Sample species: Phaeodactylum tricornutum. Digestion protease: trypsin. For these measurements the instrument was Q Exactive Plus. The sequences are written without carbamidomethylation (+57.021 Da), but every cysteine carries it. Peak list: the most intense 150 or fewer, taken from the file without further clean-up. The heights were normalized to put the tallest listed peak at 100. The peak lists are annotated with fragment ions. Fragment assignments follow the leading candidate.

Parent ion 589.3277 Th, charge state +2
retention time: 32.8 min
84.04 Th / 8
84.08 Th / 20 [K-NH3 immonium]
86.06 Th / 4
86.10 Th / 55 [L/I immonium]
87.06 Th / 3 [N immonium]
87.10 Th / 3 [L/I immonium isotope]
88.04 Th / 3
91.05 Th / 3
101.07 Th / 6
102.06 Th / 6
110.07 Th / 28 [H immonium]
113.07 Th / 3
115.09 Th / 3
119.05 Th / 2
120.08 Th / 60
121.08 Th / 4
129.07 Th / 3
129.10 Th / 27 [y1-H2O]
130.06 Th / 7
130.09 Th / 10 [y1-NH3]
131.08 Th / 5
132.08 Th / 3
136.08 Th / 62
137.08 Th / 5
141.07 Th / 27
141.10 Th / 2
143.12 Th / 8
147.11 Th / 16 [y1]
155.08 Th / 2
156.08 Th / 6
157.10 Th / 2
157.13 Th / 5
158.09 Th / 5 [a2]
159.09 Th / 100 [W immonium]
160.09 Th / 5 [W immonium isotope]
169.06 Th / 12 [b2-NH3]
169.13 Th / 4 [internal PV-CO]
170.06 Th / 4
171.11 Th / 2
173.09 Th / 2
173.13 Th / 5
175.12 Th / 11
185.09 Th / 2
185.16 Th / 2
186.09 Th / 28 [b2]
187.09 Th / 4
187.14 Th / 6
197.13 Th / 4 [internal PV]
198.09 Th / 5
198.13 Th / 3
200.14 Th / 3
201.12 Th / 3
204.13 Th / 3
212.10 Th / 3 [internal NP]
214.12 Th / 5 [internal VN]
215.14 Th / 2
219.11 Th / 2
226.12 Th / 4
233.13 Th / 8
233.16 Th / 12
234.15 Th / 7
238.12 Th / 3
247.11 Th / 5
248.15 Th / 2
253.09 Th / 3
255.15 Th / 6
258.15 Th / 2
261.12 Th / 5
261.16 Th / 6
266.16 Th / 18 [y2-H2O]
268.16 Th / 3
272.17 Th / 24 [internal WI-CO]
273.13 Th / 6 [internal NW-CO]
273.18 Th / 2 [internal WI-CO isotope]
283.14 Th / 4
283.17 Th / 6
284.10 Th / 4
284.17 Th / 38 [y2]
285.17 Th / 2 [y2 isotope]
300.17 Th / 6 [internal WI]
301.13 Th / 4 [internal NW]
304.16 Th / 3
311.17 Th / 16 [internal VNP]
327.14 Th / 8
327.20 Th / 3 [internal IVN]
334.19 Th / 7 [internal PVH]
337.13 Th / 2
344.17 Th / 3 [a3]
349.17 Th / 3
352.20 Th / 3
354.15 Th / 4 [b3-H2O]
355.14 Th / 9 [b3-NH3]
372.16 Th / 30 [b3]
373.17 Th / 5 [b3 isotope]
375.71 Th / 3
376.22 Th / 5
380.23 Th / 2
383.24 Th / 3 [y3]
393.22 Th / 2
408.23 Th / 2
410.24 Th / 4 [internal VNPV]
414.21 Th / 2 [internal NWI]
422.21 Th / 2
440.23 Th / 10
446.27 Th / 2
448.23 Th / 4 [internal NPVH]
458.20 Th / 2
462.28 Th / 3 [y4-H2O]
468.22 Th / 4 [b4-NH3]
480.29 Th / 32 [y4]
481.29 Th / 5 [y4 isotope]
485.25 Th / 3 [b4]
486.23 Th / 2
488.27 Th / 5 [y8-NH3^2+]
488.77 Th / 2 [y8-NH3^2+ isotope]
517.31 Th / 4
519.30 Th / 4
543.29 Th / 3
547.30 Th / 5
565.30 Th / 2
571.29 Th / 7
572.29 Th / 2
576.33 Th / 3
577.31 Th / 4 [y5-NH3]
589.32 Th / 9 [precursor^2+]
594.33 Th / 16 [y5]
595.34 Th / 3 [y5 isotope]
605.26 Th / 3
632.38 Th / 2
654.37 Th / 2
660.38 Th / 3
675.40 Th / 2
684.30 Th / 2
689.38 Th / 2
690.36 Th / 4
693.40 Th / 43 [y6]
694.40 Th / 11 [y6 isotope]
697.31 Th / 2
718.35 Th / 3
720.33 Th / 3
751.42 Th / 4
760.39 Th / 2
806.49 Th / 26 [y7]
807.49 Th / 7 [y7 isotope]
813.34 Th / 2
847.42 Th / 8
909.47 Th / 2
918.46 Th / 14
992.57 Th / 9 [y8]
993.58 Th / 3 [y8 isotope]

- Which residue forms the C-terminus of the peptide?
  K = lysine.

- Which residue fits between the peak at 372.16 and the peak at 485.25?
  Delta = 113.09; match: leucine or isoleucine (L/I) (residue mass 113.08).

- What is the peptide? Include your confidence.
  ANWIVNPVHK
How sure: 0.99

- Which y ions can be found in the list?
  y1, y2, y3, y4, y5, y6, y7 and y8.

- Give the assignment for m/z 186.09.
  Peak m/z 186.09 -> b2: the first 2 residues (AN), charge 1+.

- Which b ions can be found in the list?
  b2, b3 and b4.

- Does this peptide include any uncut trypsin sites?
  No site was missed.